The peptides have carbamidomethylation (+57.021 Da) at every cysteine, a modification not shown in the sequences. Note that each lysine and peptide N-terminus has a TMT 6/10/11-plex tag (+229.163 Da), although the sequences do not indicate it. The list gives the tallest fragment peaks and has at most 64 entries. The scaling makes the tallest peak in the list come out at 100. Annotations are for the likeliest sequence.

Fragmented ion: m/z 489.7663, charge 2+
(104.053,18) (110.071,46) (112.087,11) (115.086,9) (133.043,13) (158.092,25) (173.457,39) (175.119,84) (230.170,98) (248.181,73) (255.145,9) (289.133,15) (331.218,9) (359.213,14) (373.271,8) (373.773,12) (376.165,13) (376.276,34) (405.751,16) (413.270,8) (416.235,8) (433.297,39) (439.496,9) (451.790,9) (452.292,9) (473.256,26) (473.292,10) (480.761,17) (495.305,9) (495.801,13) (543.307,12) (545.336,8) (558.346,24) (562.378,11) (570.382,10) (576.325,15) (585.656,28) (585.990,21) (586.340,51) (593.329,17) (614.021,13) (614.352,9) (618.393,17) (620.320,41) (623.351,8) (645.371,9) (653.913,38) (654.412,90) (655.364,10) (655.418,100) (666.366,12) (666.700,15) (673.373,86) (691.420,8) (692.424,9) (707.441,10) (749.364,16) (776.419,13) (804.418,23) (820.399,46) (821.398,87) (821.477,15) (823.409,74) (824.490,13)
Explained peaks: whole tag = 230.170; b5 = 673.373; y1 = 175.119; b4 = 586.340; y6 = 620.320; b3 = 473.256; y1-17 = 158.092; a4 = 558.346; b6 = 804.418; M immonium = 104.053; p-18^2 = 480.761; y2-17 = 289.133; b1 = 359.213; a6 = 776.419; y3-17 = 376.165; R-17 immonium = 112.087; b5-18 = 655.364; a1 = 331.218; b2 = 416.235
Suggested sequence: EGGISMR, 99%
Mods: only the fixed ones | Formula: C37[13C]4H72N11[15N]O13S | Precursor mass error: +1.4 ppm | Bonds covered: 6 of 6 | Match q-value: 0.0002 | Protein: Eukaryotic translation initiation factor 4 gamma 3 (EIF4G3, O43432) | Position in protein: 1330-1336 | Precursor neutral mass: 977.518 Da | Order taken from the database: none

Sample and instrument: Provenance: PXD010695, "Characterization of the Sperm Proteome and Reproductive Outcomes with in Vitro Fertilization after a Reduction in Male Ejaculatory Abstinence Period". The analysed material came from Homo sapiens. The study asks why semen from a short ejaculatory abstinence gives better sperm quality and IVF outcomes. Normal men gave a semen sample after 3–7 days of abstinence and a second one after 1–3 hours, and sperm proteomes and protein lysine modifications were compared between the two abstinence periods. Conditions of this sample: material: sperm from semen; clinical group: normal. Proteolysis was carried out with trypsin. The spectra come from Orbitrap Fusion, and fragmentation was by HCD.